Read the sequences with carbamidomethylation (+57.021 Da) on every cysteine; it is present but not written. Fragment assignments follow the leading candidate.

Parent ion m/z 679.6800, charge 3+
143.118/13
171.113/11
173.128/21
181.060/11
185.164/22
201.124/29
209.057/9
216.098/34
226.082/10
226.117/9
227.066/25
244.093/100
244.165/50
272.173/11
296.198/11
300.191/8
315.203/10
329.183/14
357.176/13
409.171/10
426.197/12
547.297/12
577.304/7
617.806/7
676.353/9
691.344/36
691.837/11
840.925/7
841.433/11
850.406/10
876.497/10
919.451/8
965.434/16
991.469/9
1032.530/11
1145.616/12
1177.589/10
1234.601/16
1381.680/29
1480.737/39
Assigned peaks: y2 244.165 | y3 315.203 | y8 876.497 | y11 1177.589 | y12 1234.601 | y12^2 617.806 | y13 1381.680 | y13^2 691.344 | y14 1480.737 | y16^2 840.925 | b2 244.093 | b3 357.176 | b2-H2O 226.082 | b2-NH3 227.066 | b4-H2O 426.197 | a2 216.098 | a3 329.183 | internal-IS-CO 173.128 | internal-IS 201.124 | internal-SIV 300.191 | y16^2 isotope 841.433
Peptide candidates:
1) DQISIVFGDADGNKVYAPK [99%]
PTMs: none; Theoretical neutral mass: 2036.0215 Da; Mass error: -1.6 ppm; Backbone bonds with an ion: 9 of 18; Stretches of unproven order: D1-Q2, S4-I5, D9-D11, G12-Y16, P18-K19

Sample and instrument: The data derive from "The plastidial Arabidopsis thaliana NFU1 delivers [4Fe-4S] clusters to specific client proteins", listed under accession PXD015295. Material from Arabidopsis thaliana was analysed. The digestion used trypsin. Instrument for these spectra: Q Exactive. Charge deconvolution was applied to those fragments whose charge was readable.